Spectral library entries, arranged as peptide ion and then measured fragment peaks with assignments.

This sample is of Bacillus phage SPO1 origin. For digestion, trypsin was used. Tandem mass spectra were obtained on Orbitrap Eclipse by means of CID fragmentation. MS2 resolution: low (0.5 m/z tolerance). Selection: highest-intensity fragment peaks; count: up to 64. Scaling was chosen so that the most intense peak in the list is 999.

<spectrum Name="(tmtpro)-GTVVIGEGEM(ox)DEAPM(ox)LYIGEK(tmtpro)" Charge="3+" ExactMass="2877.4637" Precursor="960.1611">
<productMz>635.83 1121.69 1065.29 637.03 1609.21 1608.27 774.11 942.04 983.95 1271.35 750.11 638.00 451.05 671.56 1610.16 1270.27 1109.54 661.06 1214.92 1538.03 751.08 913.10 804.38 805.45 848.80 1150.59 580.18 916.01 1341.17 775.03 938.89 928.21 1537.11 804.88 662.05 944.29 914.00 1000.42 872.03 932.05 633.90 796.26 1086.10 562.05 834.64 1016.90 1146.83 770.11 825.30 866.30 1193.27 947.51 508.20 908.34 872.76 1294.12 962.20 1123.02 939.49 1655.08 927.56 1343.49 1005.18 520.95</productMz>
<h>999 920 614 584 537 348 338 302 264 263 254 252 220 197 196 172 149 136 125 124 113 112 111 105 104 95 91 91 90 82 80 78 72 70 70 68 66 65 64 64 62 61 61 61 60 58 56 56 56 55 54 54 54 53 53 52 51 51 50 50 50 50 49 49</h>
<ann>"y(8)++" "b(18)++" "b(17)++" "" "" "" "b(5)" "" "" "" "y(4)" "" "y(1)" "y(9)++" "" "y(8)" "y(17)++" "b(4)" "b(20)++" "" "y(4) iso1" "y(5)" "" "" "" "" "y(2)" "" "" "b(5) iso1" "" "" "" "" "b(4) iso1" "" "y(5) iso1" "" "" "" "" "" "" "" "" "" "" "" "" "" "" "" "" "" "" "" "" "" "" "" "" "" "" ""</ann>
</spectrum>
How sure: 99%

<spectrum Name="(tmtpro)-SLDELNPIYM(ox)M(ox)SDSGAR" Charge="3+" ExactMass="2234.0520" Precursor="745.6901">
<productMz>630.07 976.36 733.39 630.65 593.73 537.15 675.18 1049.90 687.28 1259.14 1038.24 1048.91 524.89 886.01 1334.30 734.47 488.70 621.17 1260.15 648.99 966.98 1039.77 724.31 1186.20 650.30 451.03 390.10 1037.48 591.96 620.04 901.44 821.98 1335.22 1040.29 977.47 959.22 717.09 862.00 1099.18 911.17 958.33 1003.48 1333.29 749.04 1038.80 525.52 1030.70 505.07 527.72 821.03 731.21 863.21 985.13 891.96 629.56 598.19 693.06 887.09 944.21 883.97 431.60 1336.00 375.00 631.18</productMz>
<h>999 949 635 507 370 325 322 306 299 236 219 212 197 192 187 172 169 160 154 149 149 136 125 123 122 121 117 116 110 110 109 108 105 103 101 100 100 95 92 90 88 86 83 82 82 82 82 77 76 75 75 74 73 72 71 71 69 68 67 66 66 65 65 65</h>
<ann>"y(11)++" "b(6)" "" "" "b(8)++" "b(7)++" "b(9)++" "" "y(12)++" "y(11)" "" "y(9)" "y(9)++" "y(8)" "" "" "" "y(11)-H2O++" "y(11) iso1" "" "b(14)++" "" "" "b(8)" "" "" "y(4)" "" "y(6)" "b(3)" "" "b(11)++" "" "" "b(6) iso1" "b(6)-NH3" "" "b(5)" "" "" "" "" "" "b(4)" "" "" "b(16)++" "" "" "" "b(4)-H2O" "" "" "" "" "" "" "y(8) iso1" "" "" "b(5)++" "" "b(4)++" ""</ann>
</spectrum>
How sure: 99%

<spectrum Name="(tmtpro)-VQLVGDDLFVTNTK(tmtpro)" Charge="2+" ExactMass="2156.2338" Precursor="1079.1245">
<productMz>1046.70 1414.37 1292.57 767.16 1391.37 1013.66 744.11 866.09 1061.81 1014.44 1127.43 532.34 867.53 917.32 1513.68 916.20 1997.63 1242.41 1043.82 1004.68 1390.51 645.04 1058.19 745.17 645.55 451.21 1031.62 1032.49 1031.00 768.18 1998.52 666.22 404.16 1413.38 1737.41 1037.95 1999.56 1126.36 1626.46 1241.31 667.50 1049.06 1707.38 1754.52 1392.55 1288.91 1492.59 999.73 1013.06 1243.42 1217.85 452.15 1050.20 552.10 1128.47 1137.23 1291.52 965.47 1020.38 1052.42 1415.35 1044.34 1144.40 1023.29</productMz>
<h>999 439 370 333 273 235 211 209 207 202 195 193 185 185 181 180 171 170 169 165 165 163 152 151 150 150 146 138 138 135 135 133 130 128 120 119 117 116 108 102 101 99 98 98 97 93 92 92 89 89 89 84 83 82 80 80 79 78 78 77 76 76 75 75</h>
<ann>"" "" "" "y(4)" "" "" "b(4)" "y(5)" "" "" "b(8)-NH3" "" "" "" "" "b(6)" "" "" "" "" "b(10)" "b(3)" "" "" "" "y(1)" "" "" "" "y(4) iso1" "" "y(3)" "b(1)" "y(10)" "" "" "" "y(7)" "" "y(8)" "" "" "" "" "" "" "" "" "" "" "" "" "" "y(2)" "b(8)-NH3 iso1" "" "b(9)" "" "" "" "" "" "b(8)" ""</ann>
</spectrum>
How sure: 99%